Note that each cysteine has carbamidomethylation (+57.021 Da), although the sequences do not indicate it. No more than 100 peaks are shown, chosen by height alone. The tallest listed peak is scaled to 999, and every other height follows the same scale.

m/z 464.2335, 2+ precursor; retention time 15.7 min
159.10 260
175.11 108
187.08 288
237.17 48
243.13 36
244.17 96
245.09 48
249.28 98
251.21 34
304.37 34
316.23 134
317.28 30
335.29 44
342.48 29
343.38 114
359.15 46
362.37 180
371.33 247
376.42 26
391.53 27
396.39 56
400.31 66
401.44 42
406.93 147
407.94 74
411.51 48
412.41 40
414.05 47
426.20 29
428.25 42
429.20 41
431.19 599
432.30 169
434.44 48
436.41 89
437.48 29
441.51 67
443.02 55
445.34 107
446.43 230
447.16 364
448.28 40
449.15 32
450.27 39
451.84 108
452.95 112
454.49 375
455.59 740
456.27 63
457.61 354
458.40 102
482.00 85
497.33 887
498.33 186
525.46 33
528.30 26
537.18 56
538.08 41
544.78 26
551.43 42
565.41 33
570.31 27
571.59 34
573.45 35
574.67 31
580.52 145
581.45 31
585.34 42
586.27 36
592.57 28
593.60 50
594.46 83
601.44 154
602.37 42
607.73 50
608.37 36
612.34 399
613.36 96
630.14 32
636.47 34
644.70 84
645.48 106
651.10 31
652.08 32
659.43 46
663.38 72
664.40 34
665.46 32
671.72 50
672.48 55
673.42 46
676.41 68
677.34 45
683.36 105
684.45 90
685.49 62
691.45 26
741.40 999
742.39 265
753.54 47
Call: SVEDPPQR, probability 95%
PTMs: none | Molecular formula: C38H62N12O15 | Theoretical neutral mass: 926.4458 Da | Matched intensity: 49% | Bond coverage: 5 of 7 | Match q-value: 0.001 | Species: Homo sapiens | Neutral mass: 926.452 Da | Cleavage: one end was not made by the enzyme | Residues the ladder does not order: S1-V2, P6-Q7
Labelled peaks: 159.10 a2, 175.11 y1, 187.08 b2, 249.28 y4^2+, 316.23 b3, 371.33 y6^2+, 400.31 y3, 431.19 b4, 432.30 b4 isotope, 455.59 parent-18^2+, 497.33 y4, 498.33 y4 isotope, 528.30 b5, 612.34 y5, 613.36 y5 isotope, 741.40 y6, 742.39 y6 isotope

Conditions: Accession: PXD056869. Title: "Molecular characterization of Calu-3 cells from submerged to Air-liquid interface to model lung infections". Species: Homo sapiens. Cells lysed in 8 M urea, sonicated, reduced with DTT, alkylated with IAA, trypsin digested, C18 desalted. EASY-Spray C18 50 cm nLC1000, 80 min gradient, Orbitrap Velos, CID top 20 DDA. Sample conditions: strain: Calu-3; material: lung epithelial cells. The peptides result from digestion with trypsin. Fragmentation: CID; instrument: LTQ Orbitrap Velos. The fragment scans are low resolution (about ±0.5 m/z).